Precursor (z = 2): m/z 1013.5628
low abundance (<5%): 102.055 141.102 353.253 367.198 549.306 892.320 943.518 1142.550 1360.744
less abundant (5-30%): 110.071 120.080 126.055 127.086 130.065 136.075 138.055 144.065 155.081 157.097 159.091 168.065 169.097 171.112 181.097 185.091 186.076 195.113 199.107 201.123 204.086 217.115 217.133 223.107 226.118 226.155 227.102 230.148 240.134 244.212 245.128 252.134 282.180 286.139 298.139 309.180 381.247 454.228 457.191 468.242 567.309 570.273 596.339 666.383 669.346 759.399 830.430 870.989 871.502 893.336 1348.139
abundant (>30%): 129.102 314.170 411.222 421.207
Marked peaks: 314.170 (y3), 411.222 (y4), 199.107 (y2-H2O), 282.180 (internal-PAL), 468.242 (y5), 185.091 (b2), 252.134 (internal-GPP), 596.339 (y6), 286.139 (b3), 870.989 (y17++), 567.309 (b6), 157.097 (a2), 136.075 (imm(Y)), 454.228 (b5), 217.115 (y2), 381.247 (internal-PALV), 666.383 (b7), 830.430 (y8), 759.399 (y7), 1360.744 (y13), 367.198 (internal-PTPA), 102.055 (y1-H2O), 549.306 (b6-H2O), 943.518 (y9)
What it could be:
  SPTPALVTKTSLAYKGPPPT (near certain)
Mods: none; Chemical formula: C93H152N22O28; Mass error: -1.8 ppm; Share of listed intensity explained: 37%; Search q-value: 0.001; Protein's organism: Diaphorina citri

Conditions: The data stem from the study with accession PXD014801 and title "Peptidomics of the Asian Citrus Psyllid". The biological material was derived from Diaphorina citri. Peptides extracted with phenol, chloroform/methanol or TCA/acetone methods, separated by centrifugal ultrafiltration, desalted, and analysed by high-resolution LC-MS/MS on an Orbitrap Fusion Lumos. No digest: the peptides were measured without adding a protease. Measured on Orbitrap Fusion Lumos.